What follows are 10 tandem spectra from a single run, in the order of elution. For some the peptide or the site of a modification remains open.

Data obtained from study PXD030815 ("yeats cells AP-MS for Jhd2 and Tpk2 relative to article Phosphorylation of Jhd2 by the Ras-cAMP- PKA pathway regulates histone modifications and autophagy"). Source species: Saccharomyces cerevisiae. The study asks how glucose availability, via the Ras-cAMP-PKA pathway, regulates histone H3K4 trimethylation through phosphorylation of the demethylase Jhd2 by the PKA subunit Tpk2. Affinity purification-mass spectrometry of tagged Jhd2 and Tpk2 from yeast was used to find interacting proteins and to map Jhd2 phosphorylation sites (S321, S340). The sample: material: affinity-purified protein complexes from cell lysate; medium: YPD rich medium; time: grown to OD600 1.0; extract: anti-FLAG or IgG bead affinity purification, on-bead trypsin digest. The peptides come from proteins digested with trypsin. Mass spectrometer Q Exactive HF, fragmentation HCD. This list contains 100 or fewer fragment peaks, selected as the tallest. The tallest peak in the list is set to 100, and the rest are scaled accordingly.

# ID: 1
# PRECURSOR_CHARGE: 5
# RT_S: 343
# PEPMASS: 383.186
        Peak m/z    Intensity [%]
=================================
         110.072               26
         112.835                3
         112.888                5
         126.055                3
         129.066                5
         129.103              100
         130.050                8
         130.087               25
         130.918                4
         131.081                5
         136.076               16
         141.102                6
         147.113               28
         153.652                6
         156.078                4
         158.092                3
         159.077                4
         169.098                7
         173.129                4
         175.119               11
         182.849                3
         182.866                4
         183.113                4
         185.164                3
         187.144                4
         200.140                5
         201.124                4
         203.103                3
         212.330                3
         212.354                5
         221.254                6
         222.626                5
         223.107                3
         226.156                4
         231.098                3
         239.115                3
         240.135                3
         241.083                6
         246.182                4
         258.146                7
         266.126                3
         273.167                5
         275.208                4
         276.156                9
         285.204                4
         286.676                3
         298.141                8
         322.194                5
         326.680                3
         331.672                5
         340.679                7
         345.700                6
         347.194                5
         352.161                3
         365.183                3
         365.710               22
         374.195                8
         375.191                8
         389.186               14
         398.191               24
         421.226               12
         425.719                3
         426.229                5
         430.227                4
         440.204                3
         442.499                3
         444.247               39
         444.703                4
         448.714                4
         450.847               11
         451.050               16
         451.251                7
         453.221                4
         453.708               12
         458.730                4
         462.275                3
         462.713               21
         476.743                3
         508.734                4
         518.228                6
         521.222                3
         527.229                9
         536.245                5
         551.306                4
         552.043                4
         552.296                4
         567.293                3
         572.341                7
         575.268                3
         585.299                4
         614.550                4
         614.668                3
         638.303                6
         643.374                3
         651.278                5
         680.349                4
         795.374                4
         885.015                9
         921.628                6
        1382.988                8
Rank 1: RKHEEDEEESAKPAEK, almost certain, 99%
Annotated peaks:
- 110.072: H immonium
- 129.103: y1-H2O
- 130.087: y1-NH3
- 131.081: int(SA-CO)
- 141.102: int(PA-CO)
- 147.113: y1
- 159.077: int(SA)
- 169.098: int(PA)
- 200.140: int(AK)
- 222.626: y4 2+
- 226.156: int(KP)
- 258.146: y2-H2O
- 276.156: y2
- 285.204: b2
- 286.676: y5 2+
- 298.141: int(PAE)
- 322.194: y6 2+
- 331.672: b5-H2O 2+
- 340.679: b5 2+
- 347.194: y3
- 365.710: y7 2+
- 389.186: b6-H2O 2+
- 398.191: b6 2+
- 421.226: y8-H2O 2+
- 430.227: y8 2+
- 444.247: y4
- 453.708: b7-H2O 2+
- 462.713: b7 2+
- 518.228: b8-H2O 2+
- 527.229: b8 2+
- 551.306: b4
- 572.341: y5
- 643.374: y6
- 680.349: b5
- 795.374: b6

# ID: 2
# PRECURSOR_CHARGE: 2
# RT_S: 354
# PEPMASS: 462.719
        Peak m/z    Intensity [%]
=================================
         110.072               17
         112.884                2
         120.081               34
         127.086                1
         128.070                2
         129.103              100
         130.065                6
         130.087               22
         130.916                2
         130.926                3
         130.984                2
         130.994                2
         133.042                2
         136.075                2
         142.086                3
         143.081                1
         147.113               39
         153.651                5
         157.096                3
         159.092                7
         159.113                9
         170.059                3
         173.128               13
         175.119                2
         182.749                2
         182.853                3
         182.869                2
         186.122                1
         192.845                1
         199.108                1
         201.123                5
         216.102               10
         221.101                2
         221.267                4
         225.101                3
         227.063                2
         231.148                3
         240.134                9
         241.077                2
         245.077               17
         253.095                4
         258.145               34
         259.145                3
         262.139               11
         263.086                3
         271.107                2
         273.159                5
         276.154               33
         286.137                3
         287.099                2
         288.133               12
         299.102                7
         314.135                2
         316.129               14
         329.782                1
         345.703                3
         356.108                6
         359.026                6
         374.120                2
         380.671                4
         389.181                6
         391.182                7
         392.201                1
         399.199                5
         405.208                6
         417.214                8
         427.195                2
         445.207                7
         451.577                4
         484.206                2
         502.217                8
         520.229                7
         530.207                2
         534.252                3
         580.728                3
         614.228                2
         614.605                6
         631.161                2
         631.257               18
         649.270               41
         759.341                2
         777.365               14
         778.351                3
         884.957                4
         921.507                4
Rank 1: FKEEDEK, almost certain, 98%
Annotated peaks:
- 120.081: F immonium
- 129.103: y1-H2O
- 130.087: y1-NH3
- 147.113: y1
- 227.063: int(ED-H2O)
- 245.077: int(ED)
- 258.145: y2-H2O
- 259.145: b2-NH3
- 276.154: y2
- 316.129: y5-H2O 2+
- 356.108: int(EED-H2O)
- 374.120: int(EED)
- 380.671: y6-NH3 2+
- 389.181: y6 2+
- 391.182: y3
- 405.208: b3
- 502.217: y4-H2O
- 520.229: y4
- 534.252: b4
- 631.257: y5-H2O
- 649.270: b5
- 759.341: y6-H2O
- 777.365: y6

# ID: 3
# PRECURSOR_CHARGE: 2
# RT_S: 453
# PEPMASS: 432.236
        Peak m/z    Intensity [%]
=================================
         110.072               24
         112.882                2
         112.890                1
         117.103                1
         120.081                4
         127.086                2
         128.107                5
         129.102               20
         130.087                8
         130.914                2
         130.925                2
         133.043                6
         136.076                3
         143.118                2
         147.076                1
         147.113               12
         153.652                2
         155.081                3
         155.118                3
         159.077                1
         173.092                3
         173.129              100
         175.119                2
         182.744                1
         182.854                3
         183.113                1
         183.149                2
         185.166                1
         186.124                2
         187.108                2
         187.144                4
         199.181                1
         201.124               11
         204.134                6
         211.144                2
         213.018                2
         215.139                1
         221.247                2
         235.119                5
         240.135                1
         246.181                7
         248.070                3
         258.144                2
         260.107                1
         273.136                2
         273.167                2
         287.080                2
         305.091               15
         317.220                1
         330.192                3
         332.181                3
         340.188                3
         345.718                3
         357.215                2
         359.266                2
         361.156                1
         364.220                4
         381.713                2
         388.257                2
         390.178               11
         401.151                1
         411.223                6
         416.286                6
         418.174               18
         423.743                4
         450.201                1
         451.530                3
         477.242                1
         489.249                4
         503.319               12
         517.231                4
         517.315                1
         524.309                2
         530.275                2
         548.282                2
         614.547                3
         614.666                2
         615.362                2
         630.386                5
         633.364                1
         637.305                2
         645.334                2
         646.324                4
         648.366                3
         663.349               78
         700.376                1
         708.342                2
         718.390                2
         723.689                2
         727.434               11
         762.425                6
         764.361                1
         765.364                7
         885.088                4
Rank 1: TVC(+57.02)SGLVK, almost certain, 99%
Annotated peaks:
- 129.102: y1-H2O
- 130.087: y1-NH3
- 133.043: C(cam) immonium
- 147.113: y1
- 173.129: a2
- 183.113: b2-H2O
- 201.124: b2
- 240.135: int(SGL-H2O)
- 246.181: y2
- 248.070: int(C(+57.02)S)
- 258.144: int(SGL)
- 260.107: int(VC(+57.02))
- 287.080: int(C(+57.02)SG-H2O)
- 305.091: int(C(+57.02)SG)
- 332.181: y6 2+
- 357.215: int(SGLV)
- 359.266: y3
- 361.156: b3
- 381.713: y7 2+
- 416.286: y4
- 418.174: int(C(+57.02)SGL)
- 503.319: y5
- 645.334: y6-H2O
- 646.324: y6-NH3
- 663.349: y6
- 762.425: y7
Probably co-isolated: HPLEALGK (2+, m/z 432.75): y2 204.134, b2 235.119, y3 317.220, y4 388.257, b5 548.282, y6 630.386, b7 718.390, y7 727.434

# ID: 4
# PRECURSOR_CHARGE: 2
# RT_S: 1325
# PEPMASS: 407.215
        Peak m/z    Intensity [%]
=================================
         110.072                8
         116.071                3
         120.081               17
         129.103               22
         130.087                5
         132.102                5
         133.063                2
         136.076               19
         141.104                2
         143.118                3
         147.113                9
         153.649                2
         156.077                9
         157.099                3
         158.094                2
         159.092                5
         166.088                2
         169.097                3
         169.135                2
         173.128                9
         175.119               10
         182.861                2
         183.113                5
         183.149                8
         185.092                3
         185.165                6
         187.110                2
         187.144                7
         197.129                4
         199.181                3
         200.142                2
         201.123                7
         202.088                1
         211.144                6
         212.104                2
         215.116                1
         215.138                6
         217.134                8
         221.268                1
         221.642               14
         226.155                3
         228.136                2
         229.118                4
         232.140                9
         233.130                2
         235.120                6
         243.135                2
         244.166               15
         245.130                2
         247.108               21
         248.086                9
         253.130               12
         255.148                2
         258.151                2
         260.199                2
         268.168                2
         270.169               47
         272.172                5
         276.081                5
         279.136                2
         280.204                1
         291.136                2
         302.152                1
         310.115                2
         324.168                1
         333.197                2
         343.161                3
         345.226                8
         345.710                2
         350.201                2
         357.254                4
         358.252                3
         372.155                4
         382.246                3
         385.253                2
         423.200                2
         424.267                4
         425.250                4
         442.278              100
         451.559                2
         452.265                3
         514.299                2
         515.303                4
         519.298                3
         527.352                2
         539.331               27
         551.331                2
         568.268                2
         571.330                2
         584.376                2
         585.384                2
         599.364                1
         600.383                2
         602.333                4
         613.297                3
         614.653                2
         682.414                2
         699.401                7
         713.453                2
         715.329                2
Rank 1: (-17.03)-QYPPVAR, almost certain, 98%
Annotated peaks:
- 136.076: Y immonium
- 158.094: y1-NH3
- 169.135: int(PV-CO)
- 175.119: y1
- 197.129: int(PV)
- 221.642: y4 2+
- 247.108: a2
- 268.168: int(PVA)
- 270.169: y5 2+
- 345.226: y3
- 372.155: b3
- 424.267: y4-H2O
- 425.250: y4-NH3
- 442.278: y4
- 539.331: y5

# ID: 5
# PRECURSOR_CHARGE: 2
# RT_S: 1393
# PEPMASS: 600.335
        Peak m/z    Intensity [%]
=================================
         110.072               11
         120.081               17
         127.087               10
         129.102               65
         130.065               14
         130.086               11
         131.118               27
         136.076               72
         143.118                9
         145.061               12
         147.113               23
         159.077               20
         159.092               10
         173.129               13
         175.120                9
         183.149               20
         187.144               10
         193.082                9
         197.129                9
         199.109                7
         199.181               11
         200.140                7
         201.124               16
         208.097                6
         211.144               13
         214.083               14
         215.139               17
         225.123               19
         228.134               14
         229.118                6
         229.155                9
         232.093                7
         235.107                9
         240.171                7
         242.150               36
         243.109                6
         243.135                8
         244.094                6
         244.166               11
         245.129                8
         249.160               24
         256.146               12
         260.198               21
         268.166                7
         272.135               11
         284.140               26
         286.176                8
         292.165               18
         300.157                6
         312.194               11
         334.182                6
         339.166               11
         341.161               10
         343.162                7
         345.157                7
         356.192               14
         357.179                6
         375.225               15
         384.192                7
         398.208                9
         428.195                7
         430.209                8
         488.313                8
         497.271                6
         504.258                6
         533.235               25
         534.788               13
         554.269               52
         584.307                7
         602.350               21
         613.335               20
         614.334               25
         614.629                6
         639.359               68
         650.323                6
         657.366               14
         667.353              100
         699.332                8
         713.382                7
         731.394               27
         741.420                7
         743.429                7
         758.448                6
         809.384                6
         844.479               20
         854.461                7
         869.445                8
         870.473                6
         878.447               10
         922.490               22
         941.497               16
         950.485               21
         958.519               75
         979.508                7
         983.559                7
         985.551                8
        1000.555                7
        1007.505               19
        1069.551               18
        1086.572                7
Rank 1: IQNLENLDLK, almost certain, 99%
Annotated peaks:
- 129.102: y1-H2O
- 130.086: y1-NH3
- 147.113: y1
- 225.123: b2-NH3
- 242.150: b2
- 260.198: y2
- 339.166: b3-NH3
- 343.162: int(NLD)
- 356.192: b3
- 357.179: int(NLE)
- 375.225: y3
- 488.313: y4
- 534.788: y9-H2O 2+
- 602.350: y5
- 713.382: y6-H2O
- 731.394: y6
- 844.479: y7
- 941.497: y8-NH3
- 958.519: y8
- 1069.551: y9-NH3
- 1086.572: y9

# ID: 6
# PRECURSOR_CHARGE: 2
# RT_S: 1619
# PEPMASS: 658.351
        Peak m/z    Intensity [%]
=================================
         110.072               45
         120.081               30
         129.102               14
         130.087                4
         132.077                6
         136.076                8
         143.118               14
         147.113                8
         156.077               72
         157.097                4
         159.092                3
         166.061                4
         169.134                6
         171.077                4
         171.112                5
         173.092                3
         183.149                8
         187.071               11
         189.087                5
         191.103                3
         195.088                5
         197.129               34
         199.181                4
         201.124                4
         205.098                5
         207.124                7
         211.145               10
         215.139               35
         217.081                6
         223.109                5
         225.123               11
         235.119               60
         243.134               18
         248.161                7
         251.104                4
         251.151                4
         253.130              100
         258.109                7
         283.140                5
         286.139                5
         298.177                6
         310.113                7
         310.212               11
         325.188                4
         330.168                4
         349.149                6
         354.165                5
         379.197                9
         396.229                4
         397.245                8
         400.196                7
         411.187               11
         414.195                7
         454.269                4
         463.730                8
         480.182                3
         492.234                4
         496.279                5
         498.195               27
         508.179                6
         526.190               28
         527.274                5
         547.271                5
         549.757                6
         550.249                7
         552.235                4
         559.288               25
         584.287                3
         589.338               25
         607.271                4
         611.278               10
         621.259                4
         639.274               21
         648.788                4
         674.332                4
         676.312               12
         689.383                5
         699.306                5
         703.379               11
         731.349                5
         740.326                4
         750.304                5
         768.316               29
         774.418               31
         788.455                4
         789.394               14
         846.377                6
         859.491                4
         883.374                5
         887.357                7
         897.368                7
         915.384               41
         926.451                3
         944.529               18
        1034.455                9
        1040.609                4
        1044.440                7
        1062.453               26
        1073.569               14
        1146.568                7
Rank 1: ELEGIANPIMTK, almost certain, 99%
Annotated peaks:
- 129.102: y1-H2O
- 130.087: y1-NH3
- 147.113: y1
- 215.139: a2
- 225.123: b2-H2O
- 243.134: b2
- 248.161: y2
- 354.165: b3-H2O
- 379.197: y3
- 411.187: b4-H2O
- 589.338: y5
- 703.379: y6
- 774.418: y7
- 944.529: y9
- 1073.569: y10

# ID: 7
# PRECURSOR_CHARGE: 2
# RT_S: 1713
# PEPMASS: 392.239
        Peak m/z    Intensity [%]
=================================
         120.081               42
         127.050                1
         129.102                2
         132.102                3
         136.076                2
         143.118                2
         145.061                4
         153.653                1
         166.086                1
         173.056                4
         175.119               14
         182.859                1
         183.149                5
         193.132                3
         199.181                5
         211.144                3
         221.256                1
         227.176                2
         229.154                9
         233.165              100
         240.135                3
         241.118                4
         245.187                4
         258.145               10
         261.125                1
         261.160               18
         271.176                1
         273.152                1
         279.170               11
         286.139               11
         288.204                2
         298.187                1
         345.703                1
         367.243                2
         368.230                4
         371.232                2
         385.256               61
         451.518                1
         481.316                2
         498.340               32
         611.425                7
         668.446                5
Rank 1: DGLLPLR, more likely than not, 70%
Annotated peaks:
- 145.061: a2
- 173.056: b2
- 175.119: y1
- 183.149: int(LP-CO)
- 199.181: int(LL-CO)
- 211.144: int(LP)
- 227.176: int(LL)
- 258.145: a3
- 271.176: y2-NH3
- 286.139: b3
- 288.204: y2
- 367.243: y3-H2O
- 368.230: y3-NH3
- 385.256: y3
- 481.316: y4-NH3
- 498.340: y4
- 611.425: y5
- 668.446: y6

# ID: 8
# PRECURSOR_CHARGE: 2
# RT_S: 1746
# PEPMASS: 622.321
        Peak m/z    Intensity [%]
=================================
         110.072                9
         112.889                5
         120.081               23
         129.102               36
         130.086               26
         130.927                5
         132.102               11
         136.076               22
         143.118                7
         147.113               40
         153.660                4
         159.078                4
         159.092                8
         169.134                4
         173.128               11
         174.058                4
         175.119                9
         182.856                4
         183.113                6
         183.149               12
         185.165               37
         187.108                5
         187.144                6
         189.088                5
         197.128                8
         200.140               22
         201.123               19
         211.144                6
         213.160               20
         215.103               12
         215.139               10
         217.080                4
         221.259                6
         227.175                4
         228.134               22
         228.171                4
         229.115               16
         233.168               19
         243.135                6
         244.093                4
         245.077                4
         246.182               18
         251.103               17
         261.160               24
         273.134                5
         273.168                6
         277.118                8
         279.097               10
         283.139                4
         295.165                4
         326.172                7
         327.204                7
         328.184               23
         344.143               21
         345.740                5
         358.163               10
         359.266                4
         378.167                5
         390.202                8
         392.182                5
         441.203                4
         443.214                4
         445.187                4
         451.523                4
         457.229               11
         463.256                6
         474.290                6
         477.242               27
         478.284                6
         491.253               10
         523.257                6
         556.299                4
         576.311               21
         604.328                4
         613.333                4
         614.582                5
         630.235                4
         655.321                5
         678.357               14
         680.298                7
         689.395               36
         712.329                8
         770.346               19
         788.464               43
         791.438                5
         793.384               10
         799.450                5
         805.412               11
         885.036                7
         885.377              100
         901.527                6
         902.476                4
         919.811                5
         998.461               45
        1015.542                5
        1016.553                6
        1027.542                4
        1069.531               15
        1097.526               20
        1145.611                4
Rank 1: (+42.01)-MDRPIDDIVK, almost certain, 99%
Annotated peaks:
- 129.102: y1-H2O
- 130.086: y1-NH3
- 147.113: y1
- 174.058: b1
- 228.171: y2-H2O
- 246.182: y2
- 295.165: y5 2+
- 326.172: int(PID)
- 328.184: int(DIV)
- 344.143: int(IDD)
- 359.266: y3
- 443.214: int(DDIV)
- 445.187: b3
- 457.229: int(IDDI)
- 474.290: y4
- 478.284: y8 2+
- 655.321: b5
- 770.346: b6
- 799.450: y7
- 885.377: b7
- 998.461: b8
- 1069.531: a9
- 1097.526: b9

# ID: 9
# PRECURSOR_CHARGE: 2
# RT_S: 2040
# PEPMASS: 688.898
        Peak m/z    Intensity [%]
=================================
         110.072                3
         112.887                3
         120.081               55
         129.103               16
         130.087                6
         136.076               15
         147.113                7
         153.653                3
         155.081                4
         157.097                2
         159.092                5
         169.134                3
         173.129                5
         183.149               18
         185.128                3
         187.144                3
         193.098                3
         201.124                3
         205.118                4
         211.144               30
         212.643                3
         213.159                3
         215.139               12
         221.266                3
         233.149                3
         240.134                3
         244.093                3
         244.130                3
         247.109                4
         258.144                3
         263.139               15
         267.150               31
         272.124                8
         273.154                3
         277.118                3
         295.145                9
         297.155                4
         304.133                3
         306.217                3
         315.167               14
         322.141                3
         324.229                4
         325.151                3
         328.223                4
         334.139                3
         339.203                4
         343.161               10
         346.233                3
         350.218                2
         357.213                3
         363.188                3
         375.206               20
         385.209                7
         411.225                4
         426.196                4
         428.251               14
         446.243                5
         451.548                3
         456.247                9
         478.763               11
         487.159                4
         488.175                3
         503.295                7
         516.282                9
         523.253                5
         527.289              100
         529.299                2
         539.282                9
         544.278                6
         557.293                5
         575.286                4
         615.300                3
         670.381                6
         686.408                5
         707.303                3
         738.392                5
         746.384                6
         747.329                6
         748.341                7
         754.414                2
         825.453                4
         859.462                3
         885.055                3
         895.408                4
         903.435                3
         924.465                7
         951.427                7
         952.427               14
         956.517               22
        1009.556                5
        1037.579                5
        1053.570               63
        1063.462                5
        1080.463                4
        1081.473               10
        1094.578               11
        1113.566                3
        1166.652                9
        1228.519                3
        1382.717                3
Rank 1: LPIPPLQDTLNR, almost certain, 99%
Annotated peaks:
- 183.149: a2
- 211.144: b2
- 306.217: b3-H2O
- 324.229: b3
- 339.203: int(PLQ)
- 478.763: y8 2+
- 503.295: y4
- 527.289: y9 2+
- 746.384: y6
- 859.462: y7
- 956.517: y8
- 1053.570: y9
- 1166.652: y10

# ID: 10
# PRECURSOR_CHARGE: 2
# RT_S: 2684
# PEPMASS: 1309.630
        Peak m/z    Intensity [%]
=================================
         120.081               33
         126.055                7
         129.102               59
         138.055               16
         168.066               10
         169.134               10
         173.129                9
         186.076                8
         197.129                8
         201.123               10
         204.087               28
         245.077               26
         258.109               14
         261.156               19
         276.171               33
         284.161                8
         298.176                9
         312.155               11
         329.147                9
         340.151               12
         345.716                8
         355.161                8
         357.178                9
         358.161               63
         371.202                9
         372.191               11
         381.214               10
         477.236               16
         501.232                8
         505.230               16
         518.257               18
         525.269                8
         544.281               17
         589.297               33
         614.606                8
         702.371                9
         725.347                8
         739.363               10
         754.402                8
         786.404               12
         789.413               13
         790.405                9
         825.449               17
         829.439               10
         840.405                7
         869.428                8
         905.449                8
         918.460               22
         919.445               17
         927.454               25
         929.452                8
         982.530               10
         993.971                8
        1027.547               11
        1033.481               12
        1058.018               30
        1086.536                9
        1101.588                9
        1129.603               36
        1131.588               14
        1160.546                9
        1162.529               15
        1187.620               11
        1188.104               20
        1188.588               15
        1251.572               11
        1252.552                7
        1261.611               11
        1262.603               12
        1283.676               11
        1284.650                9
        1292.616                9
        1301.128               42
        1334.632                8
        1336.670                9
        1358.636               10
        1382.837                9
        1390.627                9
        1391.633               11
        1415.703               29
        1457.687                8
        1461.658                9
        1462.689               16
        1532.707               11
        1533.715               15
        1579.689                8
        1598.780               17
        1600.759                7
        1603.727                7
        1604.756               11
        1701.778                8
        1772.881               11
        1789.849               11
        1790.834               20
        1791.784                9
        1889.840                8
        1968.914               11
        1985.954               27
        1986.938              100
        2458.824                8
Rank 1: EDLFKPVGEAAAEVEDESIAEQNK, almost certain, 99%
Annotated peaks:
- 120.081: F immonium
- 129.102: y1-H2O
- 245.077: b2
- 258.109: int(GEA)
- 261.156: y2
- 329.147: int(AEQ)
- 340.151: b3-H2O
- 357.178: int(VGEA)
- 358.161: b3
- 371.202: y3-H2O
- 372.191: y3-NH3
- 477.236: a4
- 501.232: y4-NH3
- 505.230: b4
- 518.257: y4
- 525.269: int(PVGEAA)
- 589.297: y5
- 702.371: y6
- 789.413: y7
- 829.439: b7
- 869.428: b8-NH3
- 918.460: y8
- 1033.481: y9
- 1086.536: b10
- 1162.529: y10
- 1261.611: y11
- 1301.128: parent-NH3 2+
- 1390.627: y12
- 1391.633: y12 M+1
- 1461.658: y13
- 1532.707: y14
- 1533.715: y14 M+1
- 1603.727: y15
- 1968.914: y19-NH3
- 1985.954: y19